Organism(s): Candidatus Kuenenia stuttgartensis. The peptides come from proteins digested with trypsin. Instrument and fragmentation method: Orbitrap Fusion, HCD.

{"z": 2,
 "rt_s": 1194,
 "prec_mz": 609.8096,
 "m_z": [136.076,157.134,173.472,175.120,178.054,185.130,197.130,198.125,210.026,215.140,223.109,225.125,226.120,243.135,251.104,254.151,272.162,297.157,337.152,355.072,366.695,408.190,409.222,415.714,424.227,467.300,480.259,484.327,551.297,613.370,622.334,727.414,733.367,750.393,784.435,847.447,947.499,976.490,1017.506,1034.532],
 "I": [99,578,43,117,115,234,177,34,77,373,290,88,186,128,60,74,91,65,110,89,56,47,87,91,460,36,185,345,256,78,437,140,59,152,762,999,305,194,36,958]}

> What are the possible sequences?
1. EIEPQAAASFR, probability 99%

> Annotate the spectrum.
175.120 → y1
198.125 → int(PQ-CO)
215.140 → a2
225.125 → b2-H2O
226.120 → int(PQ)
243.135 → b2
297.157 → int(PQA)
366.695 → y7-H2O^2+
409.222 → y3
415.714 → y8-NH3^2+
424.227 → y8^2+
480.259 → y4
551.297 → y5
622.334 → y6
733.367 → y7-NH3
750.393 → y7
847.447 → y8
976.490 → y9
Probably co-isolated: AISYGNEPIVR/2 at m/z 609.83, with b2 185.130, b3 272.162, y4 484.327, y5 613.370, y6 727.414, y7 784.435, y8 947.499, y9 1034.532